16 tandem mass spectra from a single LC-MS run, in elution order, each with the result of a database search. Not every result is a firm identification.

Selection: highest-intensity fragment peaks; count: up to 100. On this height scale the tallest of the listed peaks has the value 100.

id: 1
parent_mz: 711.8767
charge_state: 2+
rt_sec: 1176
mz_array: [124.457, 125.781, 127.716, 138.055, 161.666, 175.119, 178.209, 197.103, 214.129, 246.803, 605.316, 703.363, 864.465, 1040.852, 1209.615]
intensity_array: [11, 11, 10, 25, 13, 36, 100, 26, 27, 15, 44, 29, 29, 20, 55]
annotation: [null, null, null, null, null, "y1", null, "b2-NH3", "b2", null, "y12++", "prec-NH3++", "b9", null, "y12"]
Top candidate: GRPPKAGAEPASER (60%)

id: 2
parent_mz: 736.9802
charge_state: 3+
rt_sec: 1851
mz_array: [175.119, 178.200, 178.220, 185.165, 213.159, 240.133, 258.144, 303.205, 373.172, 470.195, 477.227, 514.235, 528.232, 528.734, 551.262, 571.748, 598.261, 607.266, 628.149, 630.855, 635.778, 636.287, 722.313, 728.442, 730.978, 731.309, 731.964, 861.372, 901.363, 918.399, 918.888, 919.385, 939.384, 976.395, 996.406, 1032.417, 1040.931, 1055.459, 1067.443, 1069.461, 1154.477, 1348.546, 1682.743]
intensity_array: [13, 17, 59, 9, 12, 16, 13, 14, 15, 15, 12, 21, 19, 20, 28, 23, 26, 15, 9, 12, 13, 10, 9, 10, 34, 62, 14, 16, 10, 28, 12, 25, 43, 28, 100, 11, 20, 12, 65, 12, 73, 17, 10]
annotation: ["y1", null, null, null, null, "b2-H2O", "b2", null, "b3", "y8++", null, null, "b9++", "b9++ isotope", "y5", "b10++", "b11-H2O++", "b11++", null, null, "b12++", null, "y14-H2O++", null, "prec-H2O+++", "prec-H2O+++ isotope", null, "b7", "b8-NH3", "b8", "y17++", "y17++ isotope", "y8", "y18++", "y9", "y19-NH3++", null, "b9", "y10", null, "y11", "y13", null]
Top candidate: KEDSC(+57.02)QLGHSAGPC(+57.02)MGMTSR (99%)
Molecular formula: C85H141N29O32S4
Bonds covered: 10 of 19
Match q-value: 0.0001
Residues the ladder does not order: K1-E2, S4-L7, P13-M15, G16-S19

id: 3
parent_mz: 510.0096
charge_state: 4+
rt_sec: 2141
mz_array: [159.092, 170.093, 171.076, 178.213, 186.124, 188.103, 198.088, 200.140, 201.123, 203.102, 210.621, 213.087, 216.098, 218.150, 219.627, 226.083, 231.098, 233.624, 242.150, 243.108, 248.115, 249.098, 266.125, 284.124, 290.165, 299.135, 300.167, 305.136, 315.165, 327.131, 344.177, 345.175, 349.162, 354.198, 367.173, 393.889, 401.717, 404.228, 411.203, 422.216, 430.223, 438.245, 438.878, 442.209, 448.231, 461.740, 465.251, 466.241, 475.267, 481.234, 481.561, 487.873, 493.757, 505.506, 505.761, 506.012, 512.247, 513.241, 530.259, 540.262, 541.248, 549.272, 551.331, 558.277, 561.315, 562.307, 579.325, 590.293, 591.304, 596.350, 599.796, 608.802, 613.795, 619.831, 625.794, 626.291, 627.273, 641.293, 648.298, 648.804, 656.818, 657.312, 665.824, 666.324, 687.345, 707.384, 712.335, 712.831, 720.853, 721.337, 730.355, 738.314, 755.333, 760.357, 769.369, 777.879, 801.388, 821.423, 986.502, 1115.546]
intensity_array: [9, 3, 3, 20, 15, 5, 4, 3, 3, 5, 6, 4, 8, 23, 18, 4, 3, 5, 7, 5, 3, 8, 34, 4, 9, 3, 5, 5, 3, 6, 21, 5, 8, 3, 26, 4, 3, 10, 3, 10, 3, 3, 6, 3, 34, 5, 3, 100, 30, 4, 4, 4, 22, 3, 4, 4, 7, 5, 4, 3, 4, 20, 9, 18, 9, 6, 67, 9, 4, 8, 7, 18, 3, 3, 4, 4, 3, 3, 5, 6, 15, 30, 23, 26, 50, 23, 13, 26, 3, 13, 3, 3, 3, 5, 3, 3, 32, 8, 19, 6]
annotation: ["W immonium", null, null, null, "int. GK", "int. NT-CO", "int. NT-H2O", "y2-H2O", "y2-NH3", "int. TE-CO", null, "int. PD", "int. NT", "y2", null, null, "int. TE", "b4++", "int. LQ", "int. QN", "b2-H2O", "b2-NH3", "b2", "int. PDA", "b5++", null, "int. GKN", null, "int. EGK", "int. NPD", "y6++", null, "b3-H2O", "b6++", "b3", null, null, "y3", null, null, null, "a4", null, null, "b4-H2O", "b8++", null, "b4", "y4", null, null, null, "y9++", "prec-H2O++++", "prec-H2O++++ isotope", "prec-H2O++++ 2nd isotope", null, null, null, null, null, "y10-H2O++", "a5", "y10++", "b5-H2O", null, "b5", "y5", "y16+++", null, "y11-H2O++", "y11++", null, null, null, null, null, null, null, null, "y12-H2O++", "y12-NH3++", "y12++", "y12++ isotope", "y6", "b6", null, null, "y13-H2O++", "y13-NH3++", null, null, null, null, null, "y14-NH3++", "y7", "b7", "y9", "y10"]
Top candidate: HQTVLQNTEGKNPDAWAK (99%)
Molecular formula: C88H137N27O29
Bonds covered: 14 of 17
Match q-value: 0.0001
Residues the ladder does not order: H1-Q2, G10-K11, A17-K18

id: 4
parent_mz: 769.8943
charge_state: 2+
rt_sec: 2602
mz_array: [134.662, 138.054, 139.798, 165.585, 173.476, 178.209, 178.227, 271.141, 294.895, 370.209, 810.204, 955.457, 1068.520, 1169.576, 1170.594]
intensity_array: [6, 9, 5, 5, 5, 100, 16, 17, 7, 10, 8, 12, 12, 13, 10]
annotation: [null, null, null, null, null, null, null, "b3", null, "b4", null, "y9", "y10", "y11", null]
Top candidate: AAQVTIQSSGTFSNK (90%)
Molecular formula: C65H107N19O24
Bonds covered: 4 of 14
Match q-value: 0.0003
Residues the ladder does not order: A1-Q3, Q7-K15

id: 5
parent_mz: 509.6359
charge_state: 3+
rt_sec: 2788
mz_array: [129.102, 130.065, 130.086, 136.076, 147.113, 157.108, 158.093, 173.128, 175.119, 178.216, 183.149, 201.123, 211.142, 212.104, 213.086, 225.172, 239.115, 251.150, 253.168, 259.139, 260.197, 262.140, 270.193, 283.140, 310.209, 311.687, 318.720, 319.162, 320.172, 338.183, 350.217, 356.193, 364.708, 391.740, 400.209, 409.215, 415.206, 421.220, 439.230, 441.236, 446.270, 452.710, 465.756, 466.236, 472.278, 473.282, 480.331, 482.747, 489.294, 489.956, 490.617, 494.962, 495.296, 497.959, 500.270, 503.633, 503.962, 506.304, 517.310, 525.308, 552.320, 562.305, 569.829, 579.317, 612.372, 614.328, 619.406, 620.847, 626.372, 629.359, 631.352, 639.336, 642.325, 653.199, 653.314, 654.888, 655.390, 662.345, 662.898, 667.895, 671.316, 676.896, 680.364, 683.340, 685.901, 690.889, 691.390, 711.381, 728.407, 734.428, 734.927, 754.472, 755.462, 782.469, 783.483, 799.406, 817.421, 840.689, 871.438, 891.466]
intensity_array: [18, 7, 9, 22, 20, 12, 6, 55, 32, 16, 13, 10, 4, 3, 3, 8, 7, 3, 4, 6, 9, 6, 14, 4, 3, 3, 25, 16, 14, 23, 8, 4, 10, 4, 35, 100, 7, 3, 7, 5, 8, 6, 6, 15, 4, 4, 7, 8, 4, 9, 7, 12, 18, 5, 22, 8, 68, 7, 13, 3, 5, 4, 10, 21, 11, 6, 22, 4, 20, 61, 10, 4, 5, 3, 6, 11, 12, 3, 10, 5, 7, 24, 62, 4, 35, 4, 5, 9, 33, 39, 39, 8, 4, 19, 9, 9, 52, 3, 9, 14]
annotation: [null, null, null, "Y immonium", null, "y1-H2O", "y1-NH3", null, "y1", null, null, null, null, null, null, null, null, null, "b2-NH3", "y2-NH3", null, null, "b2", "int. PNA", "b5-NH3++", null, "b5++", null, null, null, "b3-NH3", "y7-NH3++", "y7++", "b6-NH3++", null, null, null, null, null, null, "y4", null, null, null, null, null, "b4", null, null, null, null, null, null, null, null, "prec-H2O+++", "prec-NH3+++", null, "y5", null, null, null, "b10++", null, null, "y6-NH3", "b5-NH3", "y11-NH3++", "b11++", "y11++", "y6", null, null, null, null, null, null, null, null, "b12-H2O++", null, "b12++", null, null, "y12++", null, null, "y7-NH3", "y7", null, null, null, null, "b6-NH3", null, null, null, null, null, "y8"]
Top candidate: RIPLRYPNAGLTR (99%)
Molecular formula: C68H115N23O17
Bonds covered: 11 of 12
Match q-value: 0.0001
Residues the ladder does not order: P3-L4

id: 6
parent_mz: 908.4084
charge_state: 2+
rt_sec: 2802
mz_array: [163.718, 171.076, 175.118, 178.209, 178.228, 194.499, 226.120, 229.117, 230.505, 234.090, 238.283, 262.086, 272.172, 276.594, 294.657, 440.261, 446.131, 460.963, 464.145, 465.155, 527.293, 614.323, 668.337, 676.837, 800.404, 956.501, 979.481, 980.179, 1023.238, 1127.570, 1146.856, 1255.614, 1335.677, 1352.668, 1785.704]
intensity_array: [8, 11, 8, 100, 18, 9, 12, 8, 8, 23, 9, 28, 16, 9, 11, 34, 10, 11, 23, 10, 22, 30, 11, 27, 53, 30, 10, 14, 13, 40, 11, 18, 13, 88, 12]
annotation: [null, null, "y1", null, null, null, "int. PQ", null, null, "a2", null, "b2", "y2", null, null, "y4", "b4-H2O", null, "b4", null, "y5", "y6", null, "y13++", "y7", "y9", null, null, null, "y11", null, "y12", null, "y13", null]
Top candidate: C(+57.02)TSDPQGNGVWSSPAPR (99%)
Molecular formula: C75H114N24O27S
Bonds covered: 11 of 16
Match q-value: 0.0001
Residues the ladder does not order: C1-T2, S3-D4, G7-N8, G9-V10, P14-A15

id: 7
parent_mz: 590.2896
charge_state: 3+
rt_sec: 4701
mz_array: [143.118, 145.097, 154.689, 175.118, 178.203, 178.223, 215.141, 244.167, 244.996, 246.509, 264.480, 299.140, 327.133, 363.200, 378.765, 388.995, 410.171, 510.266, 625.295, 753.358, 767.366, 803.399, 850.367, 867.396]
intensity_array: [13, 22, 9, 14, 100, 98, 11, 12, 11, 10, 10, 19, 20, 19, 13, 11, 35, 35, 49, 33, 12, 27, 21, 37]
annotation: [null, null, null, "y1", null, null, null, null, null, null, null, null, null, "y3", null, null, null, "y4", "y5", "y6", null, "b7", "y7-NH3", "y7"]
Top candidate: M(+15.99)KGLIDEVNQDFTSR (99%)
Molecular formula: C74H121N21O27S
Bonds covered: 7 of 14
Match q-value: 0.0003
Residues the ladder does not order: M1-E7, T13-S14

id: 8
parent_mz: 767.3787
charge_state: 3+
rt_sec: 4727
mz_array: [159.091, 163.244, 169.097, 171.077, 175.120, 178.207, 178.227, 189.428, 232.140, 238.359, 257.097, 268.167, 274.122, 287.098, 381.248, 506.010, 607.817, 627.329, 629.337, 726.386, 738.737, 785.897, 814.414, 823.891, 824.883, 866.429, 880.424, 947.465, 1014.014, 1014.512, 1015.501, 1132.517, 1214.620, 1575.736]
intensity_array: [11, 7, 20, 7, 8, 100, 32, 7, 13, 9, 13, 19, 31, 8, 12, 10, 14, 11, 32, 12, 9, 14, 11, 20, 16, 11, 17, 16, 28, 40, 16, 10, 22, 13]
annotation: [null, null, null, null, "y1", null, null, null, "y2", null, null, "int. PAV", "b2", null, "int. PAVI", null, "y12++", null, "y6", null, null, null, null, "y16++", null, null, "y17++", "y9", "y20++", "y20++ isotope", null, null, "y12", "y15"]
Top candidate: IC(+57.02)PAVIAC(+57.02)NSPGINGFPGKDGR (90%)
Molecular formula: C98H158N30O30S2
Bonds covered: 9 of 21
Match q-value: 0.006
Residues the ladder does not order: I1-C2, P3-V5, C8-S10, P11-I13, N14-F16, P17-D20

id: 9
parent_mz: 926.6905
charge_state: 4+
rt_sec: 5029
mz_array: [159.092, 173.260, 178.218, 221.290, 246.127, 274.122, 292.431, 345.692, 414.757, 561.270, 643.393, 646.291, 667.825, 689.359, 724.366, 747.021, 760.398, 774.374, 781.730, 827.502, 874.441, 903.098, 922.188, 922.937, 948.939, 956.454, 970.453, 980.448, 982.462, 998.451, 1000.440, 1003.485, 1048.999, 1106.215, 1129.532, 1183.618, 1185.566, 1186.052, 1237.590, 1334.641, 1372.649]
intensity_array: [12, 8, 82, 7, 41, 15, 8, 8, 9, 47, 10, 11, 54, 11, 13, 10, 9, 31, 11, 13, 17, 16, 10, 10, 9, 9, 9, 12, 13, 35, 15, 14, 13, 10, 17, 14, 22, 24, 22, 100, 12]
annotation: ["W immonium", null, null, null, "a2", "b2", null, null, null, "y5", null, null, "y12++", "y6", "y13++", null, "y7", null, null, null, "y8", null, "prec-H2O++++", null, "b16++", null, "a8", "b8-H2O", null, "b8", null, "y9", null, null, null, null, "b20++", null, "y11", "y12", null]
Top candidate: C(+57.02)LGEKWSHPPSC(+57.02)IKTDC(+57.02)LSLPSFENAKPMGEK (90%)
Molecular formula: C160H251N43O50S4
Bonds covered: 11 of 31
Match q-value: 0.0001
Residues the ladder does not order: C1-L2, G3-H8, P9-D16, C17-S19, S22-F23, P28-K32

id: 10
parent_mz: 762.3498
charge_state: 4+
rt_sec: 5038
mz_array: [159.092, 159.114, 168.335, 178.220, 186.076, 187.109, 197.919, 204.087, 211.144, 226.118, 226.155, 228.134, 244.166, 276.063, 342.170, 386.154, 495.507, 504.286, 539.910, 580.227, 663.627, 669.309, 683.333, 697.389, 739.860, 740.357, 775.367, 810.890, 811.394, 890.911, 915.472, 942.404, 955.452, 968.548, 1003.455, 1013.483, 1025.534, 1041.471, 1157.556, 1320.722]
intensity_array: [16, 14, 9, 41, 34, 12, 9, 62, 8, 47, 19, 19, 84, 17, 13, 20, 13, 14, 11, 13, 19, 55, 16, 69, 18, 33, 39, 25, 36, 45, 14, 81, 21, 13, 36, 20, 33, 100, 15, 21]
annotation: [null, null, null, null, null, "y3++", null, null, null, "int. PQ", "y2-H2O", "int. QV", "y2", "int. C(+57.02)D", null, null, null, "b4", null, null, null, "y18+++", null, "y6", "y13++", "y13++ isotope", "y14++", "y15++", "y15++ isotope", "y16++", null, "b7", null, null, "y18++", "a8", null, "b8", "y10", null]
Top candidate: KLFDYC(+57.02)DVPQC(+57.02)AASSFDC(+57.02)GKPQVEPK (90%)
Molecular formula: C132H200N34O43S3
Bonds covered: 11 of 25
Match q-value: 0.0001
Residues the ladder does not order: K1-D4, Y5-D7, P9-Q10, S14-F16, D17-K20, P21-V23, P25-K26

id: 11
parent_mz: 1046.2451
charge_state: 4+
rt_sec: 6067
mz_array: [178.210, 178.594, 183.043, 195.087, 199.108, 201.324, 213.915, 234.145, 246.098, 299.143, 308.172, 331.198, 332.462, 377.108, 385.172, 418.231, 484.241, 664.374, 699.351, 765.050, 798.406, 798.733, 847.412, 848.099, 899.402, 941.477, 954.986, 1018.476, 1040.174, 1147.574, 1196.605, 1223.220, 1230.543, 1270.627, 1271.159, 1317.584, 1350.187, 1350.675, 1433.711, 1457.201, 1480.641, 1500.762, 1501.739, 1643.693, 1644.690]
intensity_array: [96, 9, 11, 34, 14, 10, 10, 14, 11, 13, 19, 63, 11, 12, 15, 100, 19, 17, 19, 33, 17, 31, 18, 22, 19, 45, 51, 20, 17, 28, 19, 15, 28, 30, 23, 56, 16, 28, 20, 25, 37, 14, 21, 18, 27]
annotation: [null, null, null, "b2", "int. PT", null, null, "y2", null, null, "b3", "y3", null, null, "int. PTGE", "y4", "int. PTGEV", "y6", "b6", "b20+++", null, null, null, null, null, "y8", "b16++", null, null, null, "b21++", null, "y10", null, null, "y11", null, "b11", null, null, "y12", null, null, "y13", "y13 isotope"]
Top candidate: HGILYDEEKHKPFSQVPTGEVFYYSC(+57.02)EYNFVSPSK (90%)
Molecular formula: C193H273N45O58S
Bonds covered: 16 of 34
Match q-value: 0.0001
Residues the ladder does not order: H1-G2, L4-D6, E7-K11, P12-V16, P17-E20, C26-E27, Y28-N29, F30-V31, S34-K35

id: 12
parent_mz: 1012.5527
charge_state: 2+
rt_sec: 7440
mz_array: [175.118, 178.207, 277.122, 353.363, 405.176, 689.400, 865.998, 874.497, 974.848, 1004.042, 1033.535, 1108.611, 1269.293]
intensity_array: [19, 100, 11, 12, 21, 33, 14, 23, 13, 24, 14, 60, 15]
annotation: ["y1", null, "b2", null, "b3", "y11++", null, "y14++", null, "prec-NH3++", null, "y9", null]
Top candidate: FEQLELRPVLYNYLAR (90%)
Molecular formula: C95H146N24O25
Bonds covered: 5 of 15
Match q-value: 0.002
Residues the ladder does not order: F1-E2, L4-E5, L6-R7, P8-A15

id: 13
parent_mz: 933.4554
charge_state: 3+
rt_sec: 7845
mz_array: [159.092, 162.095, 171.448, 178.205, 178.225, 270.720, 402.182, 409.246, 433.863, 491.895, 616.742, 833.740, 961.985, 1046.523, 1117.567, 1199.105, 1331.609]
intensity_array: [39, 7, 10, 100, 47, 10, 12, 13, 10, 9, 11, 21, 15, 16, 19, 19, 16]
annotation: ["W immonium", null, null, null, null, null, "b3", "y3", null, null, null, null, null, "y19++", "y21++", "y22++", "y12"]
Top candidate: NTWYAAGILSFDKSC(+57.02)GVAEYGVYVK (60%)

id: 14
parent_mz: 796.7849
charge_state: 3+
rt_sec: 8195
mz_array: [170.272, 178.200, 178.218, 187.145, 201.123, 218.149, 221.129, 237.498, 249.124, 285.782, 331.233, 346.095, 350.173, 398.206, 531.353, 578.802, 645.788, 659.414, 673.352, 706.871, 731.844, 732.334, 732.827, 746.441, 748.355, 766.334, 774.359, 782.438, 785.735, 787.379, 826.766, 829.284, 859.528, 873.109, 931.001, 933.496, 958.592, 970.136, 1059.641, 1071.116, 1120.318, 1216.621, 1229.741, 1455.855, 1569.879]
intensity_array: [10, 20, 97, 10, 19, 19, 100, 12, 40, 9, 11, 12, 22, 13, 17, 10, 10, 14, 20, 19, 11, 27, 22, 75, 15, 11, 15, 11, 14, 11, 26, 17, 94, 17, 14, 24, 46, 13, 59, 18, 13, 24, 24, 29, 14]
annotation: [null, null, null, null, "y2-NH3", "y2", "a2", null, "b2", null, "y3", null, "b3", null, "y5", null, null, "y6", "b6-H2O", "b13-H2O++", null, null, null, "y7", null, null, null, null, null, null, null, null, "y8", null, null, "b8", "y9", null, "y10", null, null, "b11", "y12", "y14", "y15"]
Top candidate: TFTLDIKNPEGITVISQSLIAK (99%)
Molecular formula: C108H182N26O34
Bonds covered: 14 of 21
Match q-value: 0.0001
Residues the ladder does not order: T1-F2, L4-K7, P9-E10, S18-L19, A21-K22

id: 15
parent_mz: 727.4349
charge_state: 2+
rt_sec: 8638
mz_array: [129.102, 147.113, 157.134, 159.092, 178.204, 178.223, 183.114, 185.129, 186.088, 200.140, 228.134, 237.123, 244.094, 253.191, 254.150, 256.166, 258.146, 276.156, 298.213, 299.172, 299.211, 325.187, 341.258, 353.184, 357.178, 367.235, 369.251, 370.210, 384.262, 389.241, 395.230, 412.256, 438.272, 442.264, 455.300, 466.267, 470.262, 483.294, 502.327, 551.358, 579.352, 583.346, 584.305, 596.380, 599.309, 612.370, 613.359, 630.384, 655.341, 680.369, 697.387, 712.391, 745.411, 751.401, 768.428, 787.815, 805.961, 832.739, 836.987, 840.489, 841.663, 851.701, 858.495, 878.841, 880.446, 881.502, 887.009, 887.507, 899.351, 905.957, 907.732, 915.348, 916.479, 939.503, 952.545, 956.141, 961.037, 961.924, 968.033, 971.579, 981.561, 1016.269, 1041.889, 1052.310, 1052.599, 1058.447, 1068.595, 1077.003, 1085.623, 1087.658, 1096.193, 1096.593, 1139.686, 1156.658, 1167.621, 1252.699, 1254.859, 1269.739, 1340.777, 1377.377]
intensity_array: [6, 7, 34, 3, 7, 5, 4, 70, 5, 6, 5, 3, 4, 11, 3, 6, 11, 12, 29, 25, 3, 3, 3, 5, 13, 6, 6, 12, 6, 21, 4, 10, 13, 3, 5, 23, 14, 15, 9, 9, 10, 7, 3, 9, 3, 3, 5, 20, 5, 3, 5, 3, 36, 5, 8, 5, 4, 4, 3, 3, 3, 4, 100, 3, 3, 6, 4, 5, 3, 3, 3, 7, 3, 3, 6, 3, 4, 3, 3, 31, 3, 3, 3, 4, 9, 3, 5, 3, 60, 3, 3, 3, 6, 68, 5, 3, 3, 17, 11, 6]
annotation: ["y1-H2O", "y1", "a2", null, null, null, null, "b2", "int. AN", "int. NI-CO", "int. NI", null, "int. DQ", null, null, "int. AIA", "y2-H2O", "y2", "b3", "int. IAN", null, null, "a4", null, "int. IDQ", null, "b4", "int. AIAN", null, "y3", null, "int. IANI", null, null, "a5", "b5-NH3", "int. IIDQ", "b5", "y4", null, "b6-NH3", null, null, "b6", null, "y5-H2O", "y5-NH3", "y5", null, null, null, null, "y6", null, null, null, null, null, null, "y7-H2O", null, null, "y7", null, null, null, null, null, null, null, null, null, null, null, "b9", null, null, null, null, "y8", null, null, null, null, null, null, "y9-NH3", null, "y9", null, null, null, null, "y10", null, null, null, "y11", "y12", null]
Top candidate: IAIANIIDQIIEK (99%)
Molecular formula: C66H116N16O20
Bonds covered: 12 of 12
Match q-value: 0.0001
Residues the ladder does not order: none

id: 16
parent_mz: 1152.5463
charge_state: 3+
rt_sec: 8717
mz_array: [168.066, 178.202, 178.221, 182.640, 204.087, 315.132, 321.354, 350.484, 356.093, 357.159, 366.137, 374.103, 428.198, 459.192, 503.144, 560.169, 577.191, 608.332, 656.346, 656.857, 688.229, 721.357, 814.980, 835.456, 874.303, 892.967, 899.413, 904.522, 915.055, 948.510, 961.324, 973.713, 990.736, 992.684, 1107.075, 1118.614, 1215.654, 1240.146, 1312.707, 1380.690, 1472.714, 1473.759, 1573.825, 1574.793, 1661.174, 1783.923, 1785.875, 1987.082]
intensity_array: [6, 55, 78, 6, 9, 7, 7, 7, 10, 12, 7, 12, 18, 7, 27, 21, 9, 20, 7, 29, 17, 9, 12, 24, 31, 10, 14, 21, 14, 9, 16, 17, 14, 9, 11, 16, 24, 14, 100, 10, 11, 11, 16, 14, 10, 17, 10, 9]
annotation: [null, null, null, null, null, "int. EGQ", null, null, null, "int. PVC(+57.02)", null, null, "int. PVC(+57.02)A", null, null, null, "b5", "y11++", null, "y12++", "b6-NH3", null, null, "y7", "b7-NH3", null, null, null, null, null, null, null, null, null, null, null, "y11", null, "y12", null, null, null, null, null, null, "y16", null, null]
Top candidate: C(+57.02)TEEGQWSPGIPVC(+57.02)APITC(+57.02)PPPSVPMFATLR (60%)

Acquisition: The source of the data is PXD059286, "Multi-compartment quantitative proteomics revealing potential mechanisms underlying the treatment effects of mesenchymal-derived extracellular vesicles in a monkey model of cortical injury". Taxonomy: Macaca mulatta. The sample: material: depleted plasma; health: cortical injury of primary motor cortex; time: 14 days after injury (before second infusion). Enzyme used for proteolysis: trypsin. Peptides were fragmented with HCD and the spectra were recorded on Orbitrap Fusion Lumos.